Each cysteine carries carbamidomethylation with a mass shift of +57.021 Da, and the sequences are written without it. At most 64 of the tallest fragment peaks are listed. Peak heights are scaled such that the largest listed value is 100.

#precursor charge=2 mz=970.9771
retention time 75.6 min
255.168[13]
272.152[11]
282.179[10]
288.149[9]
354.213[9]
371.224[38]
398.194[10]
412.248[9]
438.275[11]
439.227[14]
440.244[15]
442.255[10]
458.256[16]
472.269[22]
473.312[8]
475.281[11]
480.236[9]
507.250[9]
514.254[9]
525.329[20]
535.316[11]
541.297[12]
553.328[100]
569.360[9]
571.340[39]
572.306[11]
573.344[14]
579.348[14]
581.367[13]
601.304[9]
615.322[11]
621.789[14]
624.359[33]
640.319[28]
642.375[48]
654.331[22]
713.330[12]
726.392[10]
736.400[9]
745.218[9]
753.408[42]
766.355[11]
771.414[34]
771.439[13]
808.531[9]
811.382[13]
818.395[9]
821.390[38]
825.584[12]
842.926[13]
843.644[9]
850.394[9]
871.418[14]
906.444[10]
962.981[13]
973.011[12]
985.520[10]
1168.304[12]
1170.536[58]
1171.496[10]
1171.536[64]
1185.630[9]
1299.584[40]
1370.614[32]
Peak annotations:
b3-H2O	282.179
b4	371.224
b5-H2O	440.244
b5	458.256
y4	480.236
b6-H2O	553.328
b6	571.340
b7-H2O	624.359
b7	642.375
b8-H2O	753.408
b8	771.414
y7	811.382
y15^2+	821.390
y10	1170.536
y10 13C	1171.536
y11	1299.584
y12	1370.614
Top hit: SLVASLAEPDFVMTDFAK (prob. 0.90)
Modifications: none
Elemental formula: C88H137N19O28S
Theoretical neutral mass: 1939.9601 Da
Error: -10.5 ppm
Bond coverage: 8 of 17
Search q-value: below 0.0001
Neutral mass: 1939.940 Da

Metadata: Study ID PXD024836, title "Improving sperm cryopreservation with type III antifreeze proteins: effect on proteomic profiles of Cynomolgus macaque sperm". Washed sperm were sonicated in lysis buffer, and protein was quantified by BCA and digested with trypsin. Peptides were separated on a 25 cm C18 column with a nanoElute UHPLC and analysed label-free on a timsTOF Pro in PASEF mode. The proteins were cleaved with trypsin. Source instrument: timsTOF Pro.